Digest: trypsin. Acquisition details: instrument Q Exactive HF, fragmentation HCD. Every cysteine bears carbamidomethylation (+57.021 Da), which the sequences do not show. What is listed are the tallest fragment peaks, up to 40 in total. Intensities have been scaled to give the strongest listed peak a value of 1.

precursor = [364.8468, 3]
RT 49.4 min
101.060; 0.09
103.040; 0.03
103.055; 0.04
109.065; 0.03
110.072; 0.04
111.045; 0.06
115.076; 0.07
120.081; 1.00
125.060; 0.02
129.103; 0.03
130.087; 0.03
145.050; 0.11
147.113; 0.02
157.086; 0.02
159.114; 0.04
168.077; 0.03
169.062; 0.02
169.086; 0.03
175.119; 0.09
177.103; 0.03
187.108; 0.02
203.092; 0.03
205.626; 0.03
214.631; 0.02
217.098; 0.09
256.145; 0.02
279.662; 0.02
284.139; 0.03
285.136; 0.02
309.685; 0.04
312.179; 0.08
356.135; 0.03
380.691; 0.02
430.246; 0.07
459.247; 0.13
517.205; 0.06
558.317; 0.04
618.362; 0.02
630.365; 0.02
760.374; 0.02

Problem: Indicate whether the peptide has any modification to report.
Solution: No, nothing to report.

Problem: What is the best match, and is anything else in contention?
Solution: QGFSDVFHR, confident

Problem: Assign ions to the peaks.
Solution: 175.119 (y1) | 312.179 (y2) | 459.247 (y3) | 558.317 (y4) | 279.662 (y4++) | 760.374 (y6) | 380.691 (y6++) | 168.077 (b2-H2O) | 169.062 (b2-NH3) | 517.205 (b5-H2O) | 285.136 (FH internal) | 110.072 (Imm-H) | 120.081 (Imm-F)

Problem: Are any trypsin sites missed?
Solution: Zero missed sites.

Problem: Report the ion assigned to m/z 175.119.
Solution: m/z 175.119 is assigned as y1, that is, the last residue (R), charge 1+.

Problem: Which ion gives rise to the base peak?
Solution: Assignment for m/z 120.081: Imm-F, i.e. the immonium ion of phenylalanine.

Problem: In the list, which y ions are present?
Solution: y1, y2, y3, y4 and y6.